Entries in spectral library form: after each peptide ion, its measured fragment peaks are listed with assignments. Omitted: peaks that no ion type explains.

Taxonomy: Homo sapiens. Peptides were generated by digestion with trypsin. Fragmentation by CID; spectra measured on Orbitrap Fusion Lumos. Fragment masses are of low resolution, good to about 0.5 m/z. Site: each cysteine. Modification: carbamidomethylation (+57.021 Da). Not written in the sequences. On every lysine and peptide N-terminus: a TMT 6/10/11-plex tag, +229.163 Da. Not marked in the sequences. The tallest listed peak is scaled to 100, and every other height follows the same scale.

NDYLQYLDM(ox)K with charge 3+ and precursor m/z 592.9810
319.74 12 [y3 2+]
368.23 11 [b4 2+]
376.29 55 [y1]
432.34 14 [b5 2+]
457.80 34 [y5 2+]
513.84 100 [b6 2+]
521.93 10 [y6 2+]
523.31 28 [y2]
570.22 44 [b7 2+]
587.01 5 [precursor-H2O 3+]
620.37 11 [y3-H2O]
622.32 13 [b3]
627.98 7 [b8 2+]
638.35 93 [y3]
639.37 9 [y3 13C]
692.46 17 [b9-H2O 2+]
701.34 12 [b9 2+]
733.46 6 [y4-H2O]
735.41 14 [b4]
751.43 22 [y4]
863.45 68 [b5]
864.45 9 [b5 13C]
914.54 10 [y5]
1026.53 35 [b6]
1027.51 6 [b6 13C]
1139.60 8 [b7]
Certainty: confident, 99%

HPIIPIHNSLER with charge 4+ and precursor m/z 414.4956
289.25 19 [b3 2+]
339.24 6 [a1]
345.64 14 [b4 2+]
346.59 26 [b7 3+]
367.22 71 [b1]
368.16 6 [b1 13C]
378.15 12 [y6 2+]
384.66 23 [b8 3+]
394.34 15 [b5 2+]
430.35 100 [y11 3+]
450.83 19 [b6 2+]
483.33 52 [y8 2+]
504.26 13 [y4]
505.33 5 [y4 13C]
539.94 67 [y9 2+]
577.35 8 [b3]
596.48 6 [y10 2+]
618.28 29 [y5]
644.96 5 [y11 2+]
690.46 6 [b4]
Certainty: confident, 99%